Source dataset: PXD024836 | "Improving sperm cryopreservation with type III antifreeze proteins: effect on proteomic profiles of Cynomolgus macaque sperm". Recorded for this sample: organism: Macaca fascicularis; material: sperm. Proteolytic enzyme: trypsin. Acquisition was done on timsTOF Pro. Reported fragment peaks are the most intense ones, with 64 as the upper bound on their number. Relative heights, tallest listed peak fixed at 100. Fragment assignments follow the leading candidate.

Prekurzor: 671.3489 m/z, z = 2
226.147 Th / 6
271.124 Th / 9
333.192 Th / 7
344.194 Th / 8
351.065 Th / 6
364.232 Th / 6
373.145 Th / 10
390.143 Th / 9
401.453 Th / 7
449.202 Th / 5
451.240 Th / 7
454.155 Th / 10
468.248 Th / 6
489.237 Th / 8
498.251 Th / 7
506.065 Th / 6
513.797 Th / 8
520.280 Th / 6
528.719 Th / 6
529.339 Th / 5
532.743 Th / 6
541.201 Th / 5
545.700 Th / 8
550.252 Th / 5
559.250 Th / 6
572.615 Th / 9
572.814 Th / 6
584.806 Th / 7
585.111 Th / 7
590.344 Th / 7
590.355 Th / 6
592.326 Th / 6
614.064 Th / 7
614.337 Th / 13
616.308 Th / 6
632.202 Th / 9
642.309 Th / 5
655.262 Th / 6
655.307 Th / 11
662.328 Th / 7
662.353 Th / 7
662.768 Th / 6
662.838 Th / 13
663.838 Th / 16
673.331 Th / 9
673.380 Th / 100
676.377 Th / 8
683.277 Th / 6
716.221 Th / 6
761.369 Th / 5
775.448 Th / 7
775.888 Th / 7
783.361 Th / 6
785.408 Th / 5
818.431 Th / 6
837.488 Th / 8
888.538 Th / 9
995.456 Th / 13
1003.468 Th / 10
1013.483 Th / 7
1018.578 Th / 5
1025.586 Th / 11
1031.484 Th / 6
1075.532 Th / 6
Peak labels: 662.838 is precursor-NH3^2+; 1025.586 is y9; 888.538 is y8; 489.237 is b9-H2O^2+; 498.251 is b9^2+; 662.353 is precursor-H2O^2+; 541.201 is b5
Likeliest peptide: DSNHSLVLESLK
Match probability: 60%
Neutral mass: 1340.683 Da